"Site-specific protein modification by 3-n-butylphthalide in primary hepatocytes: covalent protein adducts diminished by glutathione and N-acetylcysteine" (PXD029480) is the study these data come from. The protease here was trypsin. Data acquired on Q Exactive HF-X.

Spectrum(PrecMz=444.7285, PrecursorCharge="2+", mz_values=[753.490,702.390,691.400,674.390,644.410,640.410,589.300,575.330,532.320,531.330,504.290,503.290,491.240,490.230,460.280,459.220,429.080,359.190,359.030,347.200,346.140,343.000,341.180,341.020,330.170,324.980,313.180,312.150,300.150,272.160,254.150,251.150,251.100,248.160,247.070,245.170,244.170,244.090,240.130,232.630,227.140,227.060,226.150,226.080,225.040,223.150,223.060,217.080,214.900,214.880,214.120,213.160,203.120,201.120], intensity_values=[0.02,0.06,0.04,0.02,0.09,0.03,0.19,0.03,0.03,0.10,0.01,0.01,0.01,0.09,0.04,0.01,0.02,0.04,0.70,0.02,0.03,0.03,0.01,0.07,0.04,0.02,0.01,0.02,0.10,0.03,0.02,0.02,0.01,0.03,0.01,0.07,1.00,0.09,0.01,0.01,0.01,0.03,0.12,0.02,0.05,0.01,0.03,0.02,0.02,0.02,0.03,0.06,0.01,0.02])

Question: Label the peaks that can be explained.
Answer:
mz,ion
213.160,int IV
227.140,y2-NH3
244.170,y2
272.160,a3
300.150,b3
341.180,y3-H2O
346.140,int VMD
359.190,y3
490.230,y4
589.300,y5
702.390,y6

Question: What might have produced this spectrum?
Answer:
1. DAIVMDPK: 99%

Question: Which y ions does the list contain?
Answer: y2, y3, y4, y5 and y6.

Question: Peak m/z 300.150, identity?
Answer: The annotation at m/z 300.150 is b3, which stands for the first 3 residues (DAI), charge 1+.